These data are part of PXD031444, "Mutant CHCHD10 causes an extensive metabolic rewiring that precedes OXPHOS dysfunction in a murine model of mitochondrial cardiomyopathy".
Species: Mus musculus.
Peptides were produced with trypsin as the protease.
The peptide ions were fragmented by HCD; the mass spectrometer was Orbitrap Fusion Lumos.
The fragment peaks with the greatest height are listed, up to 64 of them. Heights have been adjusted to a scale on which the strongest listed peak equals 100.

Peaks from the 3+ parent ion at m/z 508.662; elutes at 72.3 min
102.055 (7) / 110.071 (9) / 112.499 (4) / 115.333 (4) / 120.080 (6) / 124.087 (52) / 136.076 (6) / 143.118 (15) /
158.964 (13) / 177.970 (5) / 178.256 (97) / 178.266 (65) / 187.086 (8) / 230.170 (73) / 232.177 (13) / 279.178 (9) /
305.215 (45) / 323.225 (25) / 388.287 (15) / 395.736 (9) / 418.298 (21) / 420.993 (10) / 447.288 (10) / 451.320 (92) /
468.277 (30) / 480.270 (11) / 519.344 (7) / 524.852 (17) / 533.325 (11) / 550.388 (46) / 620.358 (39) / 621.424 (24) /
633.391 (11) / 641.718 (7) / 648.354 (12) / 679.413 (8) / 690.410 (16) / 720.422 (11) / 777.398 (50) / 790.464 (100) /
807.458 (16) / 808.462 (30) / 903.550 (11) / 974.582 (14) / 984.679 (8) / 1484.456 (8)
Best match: (+304.21)-ISDLGLAVK(+304.21)
Certainty: 0.99
PTMs: a TMTpro tag on the N-terminus and a TMTpro tag on K9
Elemental formula: C57[13C]14H124N12[15N]4O19
Theoretical neutral mass: 1522.9580 Da
Explained intensity: 36%
Backbone bonds with an ion: 6 of 8
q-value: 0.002
Precursor neutral mass: 1522.964 Da
Peak annotations:
102.055 (7) (unknown) / 110.071 (9) (unknown) / 112.499 (4) (unknown) / 115.333 (4) (unknown) / 120.080 (6) (unknown) / 124.087 (52) (unknown) / 136.076 (6) (unknown) / 143.118 (15) (unknown) /
158.964 (13) (unknown) / 177.970 (5) (unknown) / 178.256 (97) (unknown) / 178.266 (65) (unknown) / 187.086 (8) (unknown) / 230.170 (73) (unknown) / 232.177 (13) (unknown) / 279.178 (9) (unknown) /
305.215 (45) (cleaved tag) / 323.225 (25) (unknown) / 388.287 (15) (unknown) / 395.736 (9) (unknown) / 418.298 (21) (b1) / 420.993 (10) (unknown) / 447.288 (10) (unknown) / 451.320 (92) (y1) /
468.277 (30) (unknown) / 480.270 (11) (unknown) / 519.344 (7) (unknown) / 524.852 (17) (unknown) / 533.325 (11) (unknown) / 550.388 (46) (y2) / 620.358 (39) (b3) / 621.424 (24) (y3) /
633.391 (11) (unknown) / 641.718 (7) (unknown) / 648.354 (12) (unknown) / 679.413 (8) (unknown) / 690.410 (16) (unknown) / 720.422 (11) (unknown) / 777.398 (50) (unknown) / 790.464 (100) (b5) /
807.458 (16) (unknown) / 808.462 (30) (unknown) / 903.550 (11) (b6) / 974.582 (14) (b7) / 984.679 (8) (unknown) / 1484.456 (8) (unknown)